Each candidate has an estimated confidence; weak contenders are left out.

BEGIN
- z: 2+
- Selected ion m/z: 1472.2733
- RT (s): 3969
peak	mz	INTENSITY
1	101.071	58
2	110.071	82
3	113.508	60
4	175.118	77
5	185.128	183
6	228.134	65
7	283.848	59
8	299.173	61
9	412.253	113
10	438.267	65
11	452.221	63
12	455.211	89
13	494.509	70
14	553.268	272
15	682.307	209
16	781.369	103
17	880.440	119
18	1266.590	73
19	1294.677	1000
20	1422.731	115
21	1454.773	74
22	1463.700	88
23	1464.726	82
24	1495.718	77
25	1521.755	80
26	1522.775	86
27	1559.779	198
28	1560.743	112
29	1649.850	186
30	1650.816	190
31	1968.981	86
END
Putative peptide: LAINLSSGVSGAGGTVHQPGFIVVETNYR
Assignment confidence: 90%
Lower-ranked matches: -
Modifications: none
Chemical formula: C130H207N37O41
Mass error: +2.4 ppm
Species: Homo sapiens
Residues the ladder does not order: L1-A2, I3-N4, L5-V16, P19-I22, N27-Y28
Fragment matches: Q immonium 101.071, H immonium 110.071, y1+ 175.118, b2+ 185.128, internal IN 228.134, b4+ 412.253, y3+ 452.221, y4+ 553.268, y5+ 682.307, y6+ 781.369, y7+ 880.440, y11+ 1294.677, y12+ 1422.731, y13+ 1559.779, b18+ 1649.850

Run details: Taxon: Homo sapiens. Digestion protease: trypsin. Fragmentation: HCD; instrument: Q Exactive.